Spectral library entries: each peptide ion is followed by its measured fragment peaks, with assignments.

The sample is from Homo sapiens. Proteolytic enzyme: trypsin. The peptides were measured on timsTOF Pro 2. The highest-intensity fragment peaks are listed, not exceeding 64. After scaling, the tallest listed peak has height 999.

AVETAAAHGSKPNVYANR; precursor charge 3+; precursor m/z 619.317
2535.605, int 32
1785.812, int 155
1686.887, int 292
1685.843, int 999 = y16
1667.823, int 113 = y16-H2O
1556.801, int 447 = y15
1455.789, int 30
1455.732, int 398 = y14
1384.701, int 216 = y13
1313.680, int 384 = y12
1278.606, int 45
1243.622, int 319
1242.663, int 37
1239.507, int 170
1164.582, int 21
1107.569, int 38
1105.573, int 185 = y10
1049.564, int 20
1024.512, int 39
961.521, int 31 = y8
945.476, int 30
943.478, int 50
934.473, int 24
893.955, int 37
853.413, int 60
849.435, int 24
845.431, int 67
844.555, int 21
833.425, int 364 = y7
825.901, int 22
815.437, int 72
784.396, int 23 = b16^2
763.988, int 41
750.370, int 34
736.377, int 35 = y6
725.317, int 38
724.371, int 44
693.356, int 30
675.329, int 25
640.812, int 39
629.322, int 23
613.290, int 56
612.810, int 27 = y11-H2O^2
611.250, int 25
605.275, int 31
601.817, int 30
597.808, int 26
596.277, int 35
595.639, int 47 = y17^3
582.267, int 36
563.302, int 104
528.195, int 23
523.259, int 126 = y4
520.264, int 25
499.668, int 38
498.241, int 23
454.226, int 67 = b5-H2O
438.715, int 29
438.563, int 23
424.202, int 32
418.544, int 36
401.201, int 53 = b4
346.111, int 23
295.133, int 24
Conf.: 0.99

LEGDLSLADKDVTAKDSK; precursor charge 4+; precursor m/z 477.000
1728.886, int 83
1661.878, int 177
1490.838, int 307
1377.712, int 576 = y13
1333.674, int 140
1328.652, int 999
1311.653, int 108
1292.661, int 225
1264.664, int 995
1249.630, int 206
1213.677, int 225
1209.625, int 312
1177.608, int 98 = y11
1159.584, int 168 = y11-H2O
1149.628, int 360
1108.575, int 194
1106.565, int 197 = y10
1057.489, int 122
1003.481, int 381
1000.505, int 85
992.504, int 269
952.494, int 90
932.451, int 150
931.382, int 104
915.446, int 128
863.442, int 382 = y8
829.434, int 109
758.417, int 89
749.424, int 128
748.433, int 116 = y7
726.403, int 119
701.347, int 89
687.383, int 112
686.326, int 194
671.341, int 91
669.310, int 78
665.000, int 88
649.364, int 584 = y6
647.336, int 78
645.855, int 101 = y12^2
636.365, int 91
634.326, int 186
630.304, int 229
615.296, int 84 = b6
612.309, int 144
608.827, int 81
594.270, int 80
589.808, int 250
589.307, int 129 = y11^2
572.269, int 135
557.304, int 85
548.305, int 139 = y5
541.269, int 78
531.235, int 73
500.264, int 141
487.219, int 215
434.163, int 79
430.187, int 86
423.111, int 75
369.184, int 124
349.168, int 91 = y3
316.171, int 113 = y6-H2O^2
272.141, int 102
234.156, int 87
Conf.: 0.99

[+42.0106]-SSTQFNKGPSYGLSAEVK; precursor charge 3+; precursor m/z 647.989
2174.982, int 140
1887.967, int 322
1741.812, int 137
1725.890, int 347 = y16
1706.803, int 104
1663.817, int 184
1589.793, int 388
1500.784, int 106
1496.762, int 999 = y14
1478.763, int 176 = y14-H2O
1349.688, int 330 = y13
1298.530, int 200
1156.534, int 161
1109.532, int 138
1107.564, int 360 = y11
1090.551, int 126 = y11-NH3
1070.499, int 629
1055.593, int 91
1053.487, int 105
1050.547, int 395 = y10
965.482, int 191
953.494, int 337 = y9
918.426, int 89
907.434, int 281
892.435, int 277
868.390, int 93
867.474, int 127
827.490, int 115
822.378, int 97
812.917, int 568 = y15^2
804.913, int 369
803.414, int 139
793.392, int 211
770.374, int 141
745.382, int 118
743.395, int 160
716.349, int 135
703.392, int 715 = y7
689.334, int 141
679.363, int 433
666.845, int 95 = y13-NH3^2
659.308, int 117
657.284, int 108
653.362, int 118
646.346, int 176
631.309, int 280
623.308, int 125
618.334, int 148 = y12^2
617.292, int 100
593.288, int 119
589.741, int 123
586.348, int 104
580.283, int 326
575.325, int 176
540.295, int 111
533.282, int 429
531.704, int 95
519.190, int 94
518.246, int 125
472.225, int 105
446.250, int 140
410.185, int 99
357.213, int 134 = y3-H2O
300.118, int 97 = b3-H2O
Conf.: 0.99